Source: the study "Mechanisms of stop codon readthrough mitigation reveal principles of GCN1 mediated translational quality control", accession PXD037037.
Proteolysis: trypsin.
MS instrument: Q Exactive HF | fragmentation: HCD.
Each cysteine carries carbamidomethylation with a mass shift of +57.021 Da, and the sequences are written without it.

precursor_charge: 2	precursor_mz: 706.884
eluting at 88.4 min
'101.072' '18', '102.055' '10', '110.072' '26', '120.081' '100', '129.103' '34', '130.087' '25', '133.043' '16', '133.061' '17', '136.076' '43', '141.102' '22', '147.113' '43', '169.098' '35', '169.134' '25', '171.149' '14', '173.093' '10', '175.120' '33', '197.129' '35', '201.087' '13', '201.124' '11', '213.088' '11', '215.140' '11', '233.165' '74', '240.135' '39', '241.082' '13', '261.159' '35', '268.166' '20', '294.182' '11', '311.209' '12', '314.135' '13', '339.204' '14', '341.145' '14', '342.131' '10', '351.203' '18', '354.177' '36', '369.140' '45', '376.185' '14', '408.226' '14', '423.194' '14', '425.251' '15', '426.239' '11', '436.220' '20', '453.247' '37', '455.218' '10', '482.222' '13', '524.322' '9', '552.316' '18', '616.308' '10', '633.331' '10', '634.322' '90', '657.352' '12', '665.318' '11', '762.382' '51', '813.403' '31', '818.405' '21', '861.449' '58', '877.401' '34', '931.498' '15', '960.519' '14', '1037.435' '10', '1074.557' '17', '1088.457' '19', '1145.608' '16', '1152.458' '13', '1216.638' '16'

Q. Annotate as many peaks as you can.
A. 102.055: imm. E, 120.081: imm. F, 129.103: y1-H2O+, 130.087: y1-NH3+, 141.102: internal PA-CO, 147.113: y1+, 169.098: internal PA, 169.134: a2+, 197.129: b2+, 240.135: internal PAA, 268.166: b3+, 294.182: y2+, 311.209: a4+, 339.204: b4+, 341.145: internal PGEG, 351.203: y3+, 354.177: internal PAAN, 425.251: a5+, 436.220: b5-NH3+, 453.247: b5+, 524.322: a6+, 552.316: b6+, 616.308: y6-H2O+, 634.322: y6+, 657.352: y14++, 762.382: y8+, 861.449: y9+, 960.519: y10+, 1074.557: y11+, 1145.608: y12+, 1216.638: y13+

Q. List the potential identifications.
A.
  VPAANVVGAPGEGFK, near certain

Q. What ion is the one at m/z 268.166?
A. The signal at m/z 268.166 is annotated b3+: the first 3 residues (VPA), charge 1+.

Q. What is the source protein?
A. Medium-chain specific acyl-CoA dehydrogenase, mitochondrial (acdh-7, Q22781, Caenorhabditis elegans), residues 244 to 258.